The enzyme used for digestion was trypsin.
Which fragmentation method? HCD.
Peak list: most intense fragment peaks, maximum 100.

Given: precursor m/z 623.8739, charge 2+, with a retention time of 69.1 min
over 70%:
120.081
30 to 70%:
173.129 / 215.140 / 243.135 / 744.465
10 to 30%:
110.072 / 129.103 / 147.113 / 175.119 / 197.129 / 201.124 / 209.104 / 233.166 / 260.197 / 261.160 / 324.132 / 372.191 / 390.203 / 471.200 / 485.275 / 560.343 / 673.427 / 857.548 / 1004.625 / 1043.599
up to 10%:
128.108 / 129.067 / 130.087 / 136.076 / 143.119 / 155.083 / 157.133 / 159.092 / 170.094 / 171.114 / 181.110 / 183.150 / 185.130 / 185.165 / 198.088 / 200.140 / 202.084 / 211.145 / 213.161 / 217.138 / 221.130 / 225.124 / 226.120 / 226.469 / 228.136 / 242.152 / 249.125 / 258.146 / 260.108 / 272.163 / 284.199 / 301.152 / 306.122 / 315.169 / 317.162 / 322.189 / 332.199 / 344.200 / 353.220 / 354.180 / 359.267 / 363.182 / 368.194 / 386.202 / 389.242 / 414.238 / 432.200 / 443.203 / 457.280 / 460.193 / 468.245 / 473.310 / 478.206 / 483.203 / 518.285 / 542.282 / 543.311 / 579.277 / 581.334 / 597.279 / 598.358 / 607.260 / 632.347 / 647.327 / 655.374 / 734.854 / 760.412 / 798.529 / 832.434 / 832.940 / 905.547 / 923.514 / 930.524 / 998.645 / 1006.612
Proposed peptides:
1) ELFLAISNVLK [confident, 99%]
Chemical formula: C59H99N13O16; Precursor mass error: -0.0 ppm; Explained intensity: 65%; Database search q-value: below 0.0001; Neutral mass: 1245.733 Da
Peak identities: 120.081 imm. F, 129.103 y(1)-H2O, 130.087 y(1)-NH3, 147.113 y(1), 157.133 internal LA-CO, 173.129 internal IS-CO, 185.130 internal LA, 185.165 internal VL-CO, 201.124 internal IS, 202.084 internal SN, 213.161 internal VL, 215.140 a(2), 225.124 b(2)-H2O, 233.166 internal LF-CO, 243.135 b(2), 260.197 y(2), 261.160 internal LF, 272.163 y(5)-NH3^2, 301.152 internal SNV, 315.169 internal ISN, 332.199 internal FLA, 359.267 y(3), 372.191 b(3)-H2O, 386.202 internal AISN, 390.203 b(3), 414.238 internal ISNV, 473.310 y(4), 485.275 b(4)-H2O, 543.311 y(5)-NH3, 560.343 y(5), 673.427 y(6), 744.465 y(7), 857.548 y(8), 1004.625 y(9)